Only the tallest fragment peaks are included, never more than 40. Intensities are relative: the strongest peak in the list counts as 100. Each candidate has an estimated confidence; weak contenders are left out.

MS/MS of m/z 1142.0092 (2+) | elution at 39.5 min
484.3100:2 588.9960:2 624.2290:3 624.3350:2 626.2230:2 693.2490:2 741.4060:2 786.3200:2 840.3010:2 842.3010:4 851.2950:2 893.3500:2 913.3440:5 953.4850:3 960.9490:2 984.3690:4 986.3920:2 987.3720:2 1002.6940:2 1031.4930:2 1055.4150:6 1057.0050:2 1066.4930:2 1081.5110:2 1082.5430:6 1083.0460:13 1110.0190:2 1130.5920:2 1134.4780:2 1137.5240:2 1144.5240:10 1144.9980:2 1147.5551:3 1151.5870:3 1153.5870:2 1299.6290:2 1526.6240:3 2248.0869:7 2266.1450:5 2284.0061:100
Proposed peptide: YAEEMSMAAAQM[Oxidation]ESLNSLYK (confidence 90%)
Molecular formula: C96H151N23O35S3 | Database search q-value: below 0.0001 | Source protein: GldL (gldL, Q5EGM4) | Location: 144-163 | Organism: Flavobacterium johnsoniae | Order not fixed by the main ion series: Y1-M5, S6-M7, Q11-M12, E13-L15, N16-K20
Fragment matches:
484.3100 2 ?
588.9960 2 ?
624.2290 3 b5+
624.3350 2 y5+
626.2230 2 ?
693.2490 2 b6-H2O+
741.4060 2 ?
786.3200 2 ?
840.3010 2 ?
842.3010 4 b7+
851.2950 2 ?
893.3500 2 ?
913.3440 5 b8+
953.4850 3 y8+
960.9490 2 ?
984.3690 4 b9+
986.3920 2 ?
987.3720 2 ?
1002.6940 2 ?
1031.4930 2 ?
1055.4150 6 b10+
1057.0050 2 ?
1066.4930 2 ?
1081.5110 2 ?
1082.5430 6 ?
1083.0460 13 ?
1110.0190 2 ?
1130.5920 2 ?
1134.4780 2 ?
1137.5240 2 ?
1144.5240 10 ?
1144.9980 2 ?
1147.5551 3 ?
1151.5870 3 ?
1153.5870 2 ?
1299.6290 2 y11+
1526.6240 3 ?
2248.0869 7 ?
2266.1450 5 ?
2284.0061 100 ?

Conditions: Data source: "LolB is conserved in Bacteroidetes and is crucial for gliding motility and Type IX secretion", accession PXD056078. Taxon: Flavobacterium johnsoniae. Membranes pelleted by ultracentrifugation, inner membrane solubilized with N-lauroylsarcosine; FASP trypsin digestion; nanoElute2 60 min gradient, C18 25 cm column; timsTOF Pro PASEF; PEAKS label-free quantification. Digestion protease: trypsin. Source instrument: timsTOF Pro.